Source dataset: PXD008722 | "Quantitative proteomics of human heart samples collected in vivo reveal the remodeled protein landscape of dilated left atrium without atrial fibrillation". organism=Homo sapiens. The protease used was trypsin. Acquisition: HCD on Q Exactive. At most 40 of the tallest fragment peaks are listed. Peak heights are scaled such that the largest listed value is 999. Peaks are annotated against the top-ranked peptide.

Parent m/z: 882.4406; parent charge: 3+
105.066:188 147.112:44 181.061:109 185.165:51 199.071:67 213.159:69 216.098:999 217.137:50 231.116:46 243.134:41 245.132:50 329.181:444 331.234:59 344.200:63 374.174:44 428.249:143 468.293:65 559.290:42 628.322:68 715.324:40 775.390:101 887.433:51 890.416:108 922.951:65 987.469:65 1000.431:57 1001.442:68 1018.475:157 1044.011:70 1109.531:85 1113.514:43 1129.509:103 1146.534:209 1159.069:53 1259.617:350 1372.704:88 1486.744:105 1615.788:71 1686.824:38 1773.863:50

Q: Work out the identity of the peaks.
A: y1+ = 147.112, y3+ = 331.234, y4+ = 468.293, y5+ = 628.322, y6+ = 775.390, y7+ = 890.416, y8+ = 1018.475, y9+ = 1146.534, y10+ = 1259.617, y11+ = 1372.704, y12+ = 1486.744, y13+ = 1615.788, y14+ = 1686.824, y15+ = 1773.863, y15++ = 887.433, y16++ = 922.951, y17++ = 987.469, y18++ = 1044.011, y19++ = 1109.531, y20++ = 1159.069, b2+ = 216.098, b3+ = 329.181, b4+ = 428.249, b5+ = 559.290, y8-NH3+ = 1001.442, y9-NH3+ = 1129.509, b2-NH3+ = 199.071, internal IV-CO = 185.165, internal IV = 213.159, internal ML-CO = 217.137, internal VM = 231.116, internal LE = 243.134, internal ML = 245.132, internal IVM = 344.200, internal MLE = 374.174

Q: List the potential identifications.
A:
* SQIVMLEASAENILQQDFC[Carbamidomethyl]HAIK - 0.99

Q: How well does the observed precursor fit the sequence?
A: Error in ppm: +0.4 (calculated m/z 882.4402).